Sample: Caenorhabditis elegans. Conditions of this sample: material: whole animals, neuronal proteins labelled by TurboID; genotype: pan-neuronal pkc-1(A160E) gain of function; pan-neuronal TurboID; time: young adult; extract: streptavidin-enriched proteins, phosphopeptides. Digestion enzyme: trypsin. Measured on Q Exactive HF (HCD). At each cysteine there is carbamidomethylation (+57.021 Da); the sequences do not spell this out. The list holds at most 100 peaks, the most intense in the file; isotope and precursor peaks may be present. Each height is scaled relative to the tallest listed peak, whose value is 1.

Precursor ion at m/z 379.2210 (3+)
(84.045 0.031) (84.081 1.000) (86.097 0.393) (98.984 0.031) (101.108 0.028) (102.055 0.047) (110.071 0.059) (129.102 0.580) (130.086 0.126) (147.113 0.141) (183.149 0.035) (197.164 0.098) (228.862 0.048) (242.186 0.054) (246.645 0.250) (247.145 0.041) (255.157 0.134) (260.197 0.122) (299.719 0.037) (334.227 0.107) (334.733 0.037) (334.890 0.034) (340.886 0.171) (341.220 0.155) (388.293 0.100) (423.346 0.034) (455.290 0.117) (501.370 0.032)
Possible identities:
* KLES[Phospho]PIKLK | confident
Modified residues: phosphorylation on S4
Elemental formula: C49H91N12O16P
Calculated monoisotopic mass: 1134.6414 Da
Matched intensity: 72%
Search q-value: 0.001
Precursor neutral mass: 1134.641 Da
Peak annotations: 84.08 -> K-NH3 immonium, 129.10 -> y1-H2O, 86.10 -> L/I immonium, 147.11 -> y1, 130.09 -> y1-NH3, 260.20 -> y2, 455.29 -> y8-H3PO4++, 334.23 -> y6-H3PO4++, 388.29 -> y3, 242.19 -> b2, 102.06 -> E immonium, 299.72 -> y5++, 501.37 -> y4, 84.05 -> E-H2O immonium, 101.11 -> a1